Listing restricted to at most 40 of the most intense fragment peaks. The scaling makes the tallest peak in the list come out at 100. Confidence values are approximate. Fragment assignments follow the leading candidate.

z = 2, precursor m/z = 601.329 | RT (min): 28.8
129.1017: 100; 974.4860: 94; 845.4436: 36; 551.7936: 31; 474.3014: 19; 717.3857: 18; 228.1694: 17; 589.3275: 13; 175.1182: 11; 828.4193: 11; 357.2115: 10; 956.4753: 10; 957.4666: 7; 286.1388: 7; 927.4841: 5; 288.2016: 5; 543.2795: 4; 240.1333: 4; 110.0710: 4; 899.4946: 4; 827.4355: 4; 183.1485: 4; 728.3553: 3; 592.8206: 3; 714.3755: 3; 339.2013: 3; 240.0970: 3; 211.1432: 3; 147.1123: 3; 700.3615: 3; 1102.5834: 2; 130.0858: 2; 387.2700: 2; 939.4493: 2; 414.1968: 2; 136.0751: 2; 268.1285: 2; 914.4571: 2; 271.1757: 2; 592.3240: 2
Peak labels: 175.1182 is y1, 288.2016 is y2, 387.2700 is y3, 474.3014 is y4, 589.3275 is y5, 717.3857 is y6, 845.4436 is y7, 974.4860 is y8, 1102.5834 is y9, 551.7936 is y9 2+, 228.1694 is b2, 357.2115 is b3, 728.3553 is b6, 914.4571 is b8, 271.1757 is y2-NH3, 700.3615 is y6-NH3, 827.4355 is y7-H2O, 828.4193 is y7-NH3, 956.4753 is y8-H2O, 957.4666 is y8-NH3, 543.2795 is y9-NH3 2+, 211.1432 is b2-NH3, 339.2013 is b3-H2O, 592.3240 is precursor-H2O 2+, 592.8206 is precursor-NH3 2+
Best candidate: VKEQQDSVLR
Estimated probability: 99%
Other possibilities: n/a
Mods: none; Theoretical neutral mass: 1200.6463 Da; Intensity explained: 68%; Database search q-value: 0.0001; Protein: Protein GrpE (grpE, O30862); Protein's organism: Vibrio cholerae; Observed mass: 1200.643 Da; Stretches of unproven order: none

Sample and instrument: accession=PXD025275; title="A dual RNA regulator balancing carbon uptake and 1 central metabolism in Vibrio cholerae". The sample was prepared from Vibrio cholerae O1 biovar El Tor str. N16961. Sample conditions: material: cell lysate immunoprecipitate; genotype: wild type with SPA-tagged vcdP over-expression plasmid; treatment: anti-FLAG pull-down; medium: LB; time: mid-log phase. Enzyme: trypsin. Mass spectrometer: Q Exactive Plus. Fragmentation method: HCD.